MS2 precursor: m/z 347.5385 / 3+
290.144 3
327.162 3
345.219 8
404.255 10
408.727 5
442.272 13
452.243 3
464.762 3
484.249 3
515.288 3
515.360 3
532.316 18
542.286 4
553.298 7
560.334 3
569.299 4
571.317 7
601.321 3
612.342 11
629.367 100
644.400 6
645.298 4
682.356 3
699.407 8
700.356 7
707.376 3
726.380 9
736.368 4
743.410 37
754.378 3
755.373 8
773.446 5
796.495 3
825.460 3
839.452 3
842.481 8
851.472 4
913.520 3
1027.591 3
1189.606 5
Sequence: VVVNPQTKR 0.90
Mods: none; Calculated mass: 1039.6138 Da; Cleavages seen: 5 of 8; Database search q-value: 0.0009; Taxon: Homo sapiens; Precursor neutral mass: 1039.594 Da; Residues whose order the peaks leave open: T7-R9
Labelled peaks:
629.37: y5
743.41: y6
532.32: y4
612.34: y5-NH3
404.26: y3
726.38: y6-NH3
842.48: y7
327.16: int. PQT
515.29: y4-NH3
825.46: y7-NH3

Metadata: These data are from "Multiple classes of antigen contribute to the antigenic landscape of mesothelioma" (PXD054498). Sample species: Homo sapiens. The sample: material: pleural effusion cells; clinical group: epithelioid malignant pleural mesothelioma; extract: HLA class I peptides (W6/32 immunoprecipitation). The experiment did not involve protease digestion of the sample. Spectra from Bruker Daltonics timsTOF series.